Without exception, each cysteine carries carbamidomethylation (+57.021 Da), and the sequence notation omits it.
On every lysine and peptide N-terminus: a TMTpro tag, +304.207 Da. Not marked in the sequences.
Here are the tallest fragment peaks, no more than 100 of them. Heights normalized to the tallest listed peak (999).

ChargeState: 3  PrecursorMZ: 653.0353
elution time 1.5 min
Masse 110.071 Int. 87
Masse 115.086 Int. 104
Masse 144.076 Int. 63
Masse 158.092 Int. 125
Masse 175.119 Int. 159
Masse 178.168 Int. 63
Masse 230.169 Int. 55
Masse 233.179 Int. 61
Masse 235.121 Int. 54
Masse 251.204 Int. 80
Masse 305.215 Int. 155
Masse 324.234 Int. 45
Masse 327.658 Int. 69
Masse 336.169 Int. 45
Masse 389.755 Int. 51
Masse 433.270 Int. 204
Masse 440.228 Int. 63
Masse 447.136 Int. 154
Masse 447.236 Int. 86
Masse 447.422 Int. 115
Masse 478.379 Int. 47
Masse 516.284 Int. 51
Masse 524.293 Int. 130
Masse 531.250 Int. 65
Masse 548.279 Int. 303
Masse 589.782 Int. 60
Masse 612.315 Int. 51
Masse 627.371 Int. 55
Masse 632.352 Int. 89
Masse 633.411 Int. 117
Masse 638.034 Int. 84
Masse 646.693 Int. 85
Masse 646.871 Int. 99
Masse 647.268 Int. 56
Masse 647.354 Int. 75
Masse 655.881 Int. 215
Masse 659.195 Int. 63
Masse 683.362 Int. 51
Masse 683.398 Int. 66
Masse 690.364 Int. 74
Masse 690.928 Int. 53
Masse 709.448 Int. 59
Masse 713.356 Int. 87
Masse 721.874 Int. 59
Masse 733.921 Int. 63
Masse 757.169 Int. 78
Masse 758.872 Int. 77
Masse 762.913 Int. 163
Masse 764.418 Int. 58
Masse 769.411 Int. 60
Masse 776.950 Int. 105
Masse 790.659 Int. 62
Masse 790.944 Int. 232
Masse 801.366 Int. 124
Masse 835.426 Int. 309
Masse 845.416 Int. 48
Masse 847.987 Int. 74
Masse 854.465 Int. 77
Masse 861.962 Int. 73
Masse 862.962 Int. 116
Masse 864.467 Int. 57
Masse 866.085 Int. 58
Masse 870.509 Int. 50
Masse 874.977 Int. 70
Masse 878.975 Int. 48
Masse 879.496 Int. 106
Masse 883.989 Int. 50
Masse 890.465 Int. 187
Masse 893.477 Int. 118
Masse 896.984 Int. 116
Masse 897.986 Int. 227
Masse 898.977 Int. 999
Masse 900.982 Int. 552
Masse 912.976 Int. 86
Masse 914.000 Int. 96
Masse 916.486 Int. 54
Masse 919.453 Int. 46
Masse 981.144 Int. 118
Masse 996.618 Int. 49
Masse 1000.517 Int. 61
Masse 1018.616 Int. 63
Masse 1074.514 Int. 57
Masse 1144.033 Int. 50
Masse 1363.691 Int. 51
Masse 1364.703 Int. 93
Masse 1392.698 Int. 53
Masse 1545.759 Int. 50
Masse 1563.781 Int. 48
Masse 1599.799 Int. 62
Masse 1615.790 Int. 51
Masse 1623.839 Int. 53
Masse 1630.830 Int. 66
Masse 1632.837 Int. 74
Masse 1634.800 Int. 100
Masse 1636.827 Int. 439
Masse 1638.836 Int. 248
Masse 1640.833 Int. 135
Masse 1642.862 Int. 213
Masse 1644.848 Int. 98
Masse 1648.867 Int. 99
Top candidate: QKQESTVGGGTTR (prob. 99%)
Modifications: only the fixed ones; Calculated monoisotopic mass: 1956.0885 Da; Precursor mass error: -2.3 ppm; Bonds covered: 7 of 12; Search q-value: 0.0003; Protein match: Collagen alpha-1(XIV) chain (COL14A1, Q05707); Protein's organism: Homo sapiens; Observed mass: 1956.084 Da
Peak assignments: 158.092: y1-NH3; 175.119: y1; 305.215: cleaved tag; 433.270: b1; 531.250: y6-NH3; 548.279: y6; 646.871: b6-H2O++; 647.354: y7; 655.881: b6++; 733.921: b8++; 762.913: y12++; 790.944: b10++; 835.426: y9; 1074.514: y11-H2O

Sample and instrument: Species: Homo sapiens. Sample details: run type: fraction series; material: spinal cord tissue; extract: high-pH reversed-phase peptide fraction; fraction: 87. Protease: trypsin. Instrument: Orbitrap Astral (fragmentation by HCD).